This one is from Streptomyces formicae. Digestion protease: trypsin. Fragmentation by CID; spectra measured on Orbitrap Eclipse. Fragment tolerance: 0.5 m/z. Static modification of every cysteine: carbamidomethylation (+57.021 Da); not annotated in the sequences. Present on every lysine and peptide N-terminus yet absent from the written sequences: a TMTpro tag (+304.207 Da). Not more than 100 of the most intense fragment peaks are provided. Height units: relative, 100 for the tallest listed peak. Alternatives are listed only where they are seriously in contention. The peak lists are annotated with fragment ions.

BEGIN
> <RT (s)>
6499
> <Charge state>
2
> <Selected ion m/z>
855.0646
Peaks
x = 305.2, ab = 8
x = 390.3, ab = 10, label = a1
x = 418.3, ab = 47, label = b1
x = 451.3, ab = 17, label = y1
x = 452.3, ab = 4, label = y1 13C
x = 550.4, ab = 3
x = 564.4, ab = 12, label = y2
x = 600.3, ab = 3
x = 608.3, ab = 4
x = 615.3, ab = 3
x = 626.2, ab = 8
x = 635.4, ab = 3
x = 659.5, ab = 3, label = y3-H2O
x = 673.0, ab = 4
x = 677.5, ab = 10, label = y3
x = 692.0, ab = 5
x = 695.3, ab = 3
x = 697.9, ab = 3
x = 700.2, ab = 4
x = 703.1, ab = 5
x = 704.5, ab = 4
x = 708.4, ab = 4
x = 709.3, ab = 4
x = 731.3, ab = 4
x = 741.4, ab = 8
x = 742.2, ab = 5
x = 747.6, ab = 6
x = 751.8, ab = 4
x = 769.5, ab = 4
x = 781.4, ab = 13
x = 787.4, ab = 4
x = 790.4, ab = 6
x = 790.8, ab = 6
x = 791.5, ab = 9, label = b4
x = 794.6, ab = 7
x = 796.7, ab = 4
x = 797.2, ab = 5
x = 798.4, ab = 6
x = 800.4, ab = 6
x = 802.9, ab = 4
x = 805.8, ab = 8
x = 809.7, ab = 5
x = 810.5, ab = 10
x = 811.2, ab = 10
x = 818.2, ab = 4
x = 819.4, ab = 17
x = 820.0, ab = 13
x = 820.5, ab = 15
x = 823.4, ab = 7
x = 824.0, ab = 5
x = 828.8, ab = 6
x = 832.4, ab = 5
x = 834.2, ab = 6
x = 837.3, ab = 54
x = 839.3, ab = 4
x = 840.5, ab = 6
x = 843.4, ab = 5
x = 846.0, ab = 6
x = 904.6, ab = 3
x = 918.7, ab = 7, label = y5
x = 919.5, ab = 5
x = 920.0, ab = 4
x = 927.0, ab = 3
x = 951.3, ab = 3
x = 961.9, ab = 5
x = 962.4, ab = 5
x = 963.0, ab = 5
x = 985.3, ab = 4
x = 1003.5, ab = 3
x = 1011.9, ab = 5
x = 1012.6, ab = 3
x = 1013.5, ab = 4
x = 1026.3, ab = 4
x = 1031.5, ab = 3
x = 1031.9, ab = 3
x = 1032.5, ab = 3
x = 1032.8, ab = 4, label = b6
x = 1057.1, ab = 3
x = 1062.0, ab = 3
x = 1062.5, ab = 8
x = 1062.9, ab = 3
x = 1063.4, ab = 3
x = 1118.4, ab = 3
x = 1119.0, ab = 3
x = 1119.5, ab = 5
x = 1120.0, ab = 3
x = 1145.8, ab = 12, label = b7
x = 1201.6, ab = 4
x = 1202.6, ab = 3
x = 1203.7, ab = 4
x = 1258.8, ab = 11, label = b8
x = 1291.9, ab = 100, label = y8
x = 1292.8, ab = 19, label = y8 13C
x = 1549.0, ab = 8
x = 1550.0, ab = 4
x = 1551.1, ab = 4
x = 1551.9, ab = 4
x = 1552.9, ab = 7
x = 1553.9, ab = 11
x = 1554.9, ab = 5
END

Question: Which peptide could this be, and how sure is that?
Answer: IPYLQLLLK (near certain, 99%)

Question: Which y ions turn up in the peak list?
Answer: y1, y2, y3, y5 and y8.

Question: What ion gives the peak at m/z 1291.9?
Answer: The identity of the m/z 1291.9 peak is y8: the last 8 residues (PYLQLLLK), charge 1+.